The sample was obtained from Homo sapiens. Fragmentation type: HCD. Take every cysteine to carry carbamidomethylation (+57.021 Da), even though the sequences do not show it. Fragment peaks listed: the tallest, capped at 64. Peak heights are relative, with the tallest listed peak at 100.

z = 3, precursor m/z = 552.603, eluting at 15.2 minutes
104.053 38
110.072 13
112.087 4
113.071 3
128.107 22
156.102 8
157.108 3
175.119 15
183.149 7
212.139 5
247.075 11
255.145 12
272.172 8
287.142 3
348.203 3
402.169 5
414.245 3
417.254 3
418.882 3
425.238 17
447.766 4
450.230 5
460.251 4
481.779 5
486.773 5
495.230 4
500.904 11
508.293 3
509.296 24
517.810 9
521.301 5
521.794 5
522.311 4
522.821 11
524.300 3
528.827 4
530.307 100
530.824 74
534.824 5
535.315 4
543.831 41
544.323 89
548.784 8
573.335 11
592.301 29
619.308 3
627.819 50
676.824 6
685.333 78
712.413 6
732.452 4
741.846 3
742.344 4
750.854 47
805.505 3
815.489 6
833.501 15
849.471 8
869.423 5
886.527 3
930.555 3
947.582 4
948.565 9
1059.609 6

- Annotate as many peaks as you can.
  175.119 (y1 +R), 450.230 (y4 +SST), 869.423 (y8), 548.784 (y10^2+ +AR), 592.301 (y11^2+ +S), 627.819 (y12^2+ +A), 418.882 (y12^3+), 685.333 (y13^2+ +D), 750.854 (y14^2+ +M), 500.904 (y14^3+), 156.102 (b1 +[Acetyl]-L), 287.142 (b2 +M), 402.169 (b3 +D), 157.108 (y1-18), 619.308 (y12-17^2+), 676.824 (y13-17^2+), 741.846 (y14-18^2+), 742.344 (y14-17^2+), 128.107 (a1), 104.053 (immonium M), 110.072 (immonium H), 112.087 (immonium R-17)

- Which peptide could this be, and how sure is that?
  {"[Acetyl]-LMDASARPANHSSTR": "99%"}